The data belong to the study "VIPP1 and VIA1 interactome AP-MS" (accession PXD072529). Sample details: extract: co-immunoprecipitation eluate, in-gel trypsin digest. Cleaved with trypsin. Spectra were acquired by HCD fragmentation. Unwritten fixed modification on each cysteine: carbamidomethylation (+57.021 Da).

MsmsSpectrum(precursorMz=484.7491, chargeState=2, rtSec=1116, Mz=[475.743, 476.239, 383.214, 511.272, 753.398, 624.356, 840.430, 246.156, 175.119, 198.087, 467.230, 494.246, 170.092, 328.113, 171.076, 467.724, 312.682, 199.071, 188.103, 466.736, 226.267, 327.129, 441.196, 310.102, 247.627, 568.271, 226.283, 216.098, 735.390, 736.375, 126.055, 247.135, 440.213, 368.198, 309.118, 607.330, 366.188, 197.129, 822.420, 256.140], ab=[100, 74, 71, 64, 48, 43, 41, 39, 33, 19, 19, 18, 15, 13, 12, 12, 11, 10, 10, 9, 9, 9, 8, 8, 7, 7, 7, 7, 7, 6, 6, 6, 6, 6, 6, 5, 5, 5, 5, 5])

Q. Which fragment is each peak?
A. 175.12 [y1], 246.16 [y2], 383.21 [y3], 511.27 [y4], 256.14 [y4^2+], 624.36 [y5], 312.68 [y5^2+], 753.40 [y6], 840.43 [y7], 216.10 [b2], 366.19 [y3-17], 494.25 [y4-17], 247.63 [y4-17^2+], 607.33 [y5-17], 735.39 [y6-18], 736.38 [y6-17], 368.20 [y6-18^2+], 822.42 [y7-18], 198.09 [b2-18], 199.07 [b2-17], 327.13 [b3-18], 328.11 [b3-17], 440.21 [b4-18], 441.20 [b4-17], 568.27 [b5-18], 188.10 [a2], 475.74 [p-18^2+], 476.24 [p-17^2+]

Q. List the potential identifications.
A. QSELQHAR
Match confidence: 99%

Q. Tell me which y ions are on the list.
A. y1, y2, y3, y4, y5, y6 and y7.